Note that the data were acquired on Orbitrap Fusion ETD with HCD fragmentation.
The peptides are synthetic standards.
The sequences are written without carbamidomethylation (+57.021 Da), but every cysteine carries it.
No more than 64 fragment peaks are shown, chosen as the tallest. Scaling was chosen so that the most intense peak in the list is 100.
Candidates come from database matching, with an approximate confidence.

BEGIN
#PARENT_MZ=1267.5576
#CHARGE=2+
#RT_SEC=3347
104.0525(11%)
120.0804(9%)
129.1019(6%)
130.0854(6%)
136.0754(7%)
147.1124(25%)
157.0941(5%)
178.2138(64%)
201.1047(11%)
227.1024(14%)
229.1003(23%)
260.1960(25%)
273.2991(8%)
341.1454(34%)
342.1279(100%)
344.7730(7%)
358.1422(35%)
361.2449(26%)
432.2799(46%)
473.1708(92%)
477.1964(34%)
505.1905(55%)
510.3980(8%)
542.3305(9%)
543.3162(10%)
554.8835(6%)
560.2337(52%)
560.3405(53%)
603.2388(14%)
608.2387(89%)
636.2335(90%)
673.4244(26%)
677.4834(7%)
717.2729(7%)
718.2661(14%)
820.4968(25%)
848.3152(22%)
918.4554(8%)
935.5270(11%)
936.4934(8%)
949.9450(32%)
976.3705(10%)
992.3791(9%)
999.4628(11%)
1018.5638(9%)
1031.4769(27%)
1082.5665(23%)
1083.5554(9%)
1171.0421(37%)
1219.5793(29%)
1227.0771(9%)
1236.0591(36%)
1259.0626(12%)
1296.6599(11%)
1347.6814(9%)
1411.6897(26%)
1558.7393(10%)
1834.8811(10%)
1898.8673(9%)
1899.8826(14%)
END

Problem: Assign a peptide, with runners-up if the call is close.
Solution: MPEDYPDQFDDVM[+15.9949]DFIQATIK
Assignment confidence: 99%
Other possibilities: n/a

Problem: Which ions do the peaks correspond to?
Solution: 342.13 int. PED | 473.17 b4 | 636.23 b5 | 608.24 a5 | 505.19 int. PEDY | 560.34 y5 | 432.28 y4 | 358.14 b3 | 341.15 int. PDQ | 477.20 int. FDDV | 949.95 y16²⁺ | 1031.48 y17²⁺ | 673.42 y6 | 1411.69 y12 | 361.24 y3 | 820.50 y7 | 147.11 y1 | 260.20 y2 | 229.10 b2 | 1082.57 y9 | 848.32 b7 | 227.10 int. PE | 1899.88 y16 isotope | 603.24 int. PDQFD | 718.27 int. PDQFDD | 1259.06 precursor-NH3²⁺ | 935.53 y8 | 1296.66 y11 | 104.05 Imm-M | 201.10 a2 | 1834.88 y16-CH4SO | 976.37 b8 | 1558.74 y13 | 543.32 y5-NH3 | 1347.68 y12-CH4SO | 1018.56 y9-CH4SO | 1898.87 y16 | 120.08 Imm-F | 542.33 y5-H2O | 1083.56 y9 isotope | 717.27 int. PEDYPD | 136.08 Imm-Y | 129.10 y1-H2O | 130.09 y1-NH3

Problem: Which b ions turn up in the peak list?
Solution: b2, b3, b4, b5, b7 and b8.